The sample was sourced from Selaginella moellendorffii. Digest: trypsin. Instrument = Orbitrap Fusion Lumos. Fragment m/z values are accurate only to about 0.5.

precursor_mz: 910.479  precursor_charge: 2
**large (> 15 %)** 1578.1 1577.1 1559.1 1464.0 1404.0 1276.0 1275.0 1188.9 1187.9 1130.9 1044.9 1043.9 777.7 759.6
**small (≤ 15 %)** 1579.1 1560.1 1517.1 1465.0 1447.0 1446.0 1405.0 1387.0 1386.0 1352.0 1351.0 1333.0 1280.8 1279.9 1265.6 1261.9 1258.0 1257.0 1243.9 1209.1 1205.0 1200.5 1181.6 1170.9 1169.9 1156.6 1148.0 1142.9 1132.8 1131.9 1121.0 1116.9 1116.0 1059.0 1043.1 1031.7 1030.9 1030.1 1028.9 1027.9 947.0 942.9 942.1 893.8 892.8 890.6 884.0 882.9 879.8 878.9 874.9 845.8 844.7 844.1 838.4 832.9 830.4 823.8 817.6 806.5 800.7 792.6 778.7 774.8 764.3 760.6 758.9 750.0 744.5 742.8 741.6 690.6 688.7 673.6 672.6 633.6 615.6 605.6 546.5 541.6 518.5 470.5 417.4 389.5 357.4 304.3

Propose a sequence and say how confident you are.
1. GVFLESGSPEEFALLPK (confidence 0.99)

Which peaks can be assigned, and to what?
304.3 b3 | 357.4 y3 | 417.4 b4 | 470.5 y4 | 518.5 a5 | 541.6 y5 | 546.5 b5 | 605.6 a6 | 615.6 b6-H2O | 633.6 b6 | 672.6 b7-H2O | 688.7 y6 | 690.6 b7 | 759.6 b8-H2O | 760.6 b8-H2O M+1 | 777.7 b8 | 778.7 b8 M+1 | 800.7 y7-NH3 | 817.6 y7 | 823.8 y15-H2O^2 | 832.9 y15^2 | 1043.9 y9 | 1044.9 y9 M+1 | 1130.9 y10 | 1131.9 y10 M+1 | 1132.8 b11 | 1169.9 y11-H2O | 1187.9 y11 | 1188.9 y11 M+1 | 1257.0 y12-H2O | 1261.9 b12-H2O | 1275.0 y12 | 1276.0 y12 M+1 | 1279.9 b12 | 1280.8 b12 M+1 | 1351.0 b13 | 1352.0 b13 M+1 | 1386.0 y13-H2O | 1404.0 y13 | 1405.0 y13 M+1 | 1446.0 b14-H2O | 1447.0 b14-H2O M+1 | 1464.0 b14 | 1465.0 b14 M+1 | 1517.1 y14 | 1559.1 b15-H2O | 1560.1 b15-H2O M+1 | 1577.1 b15 | 1578.1 b15 M+1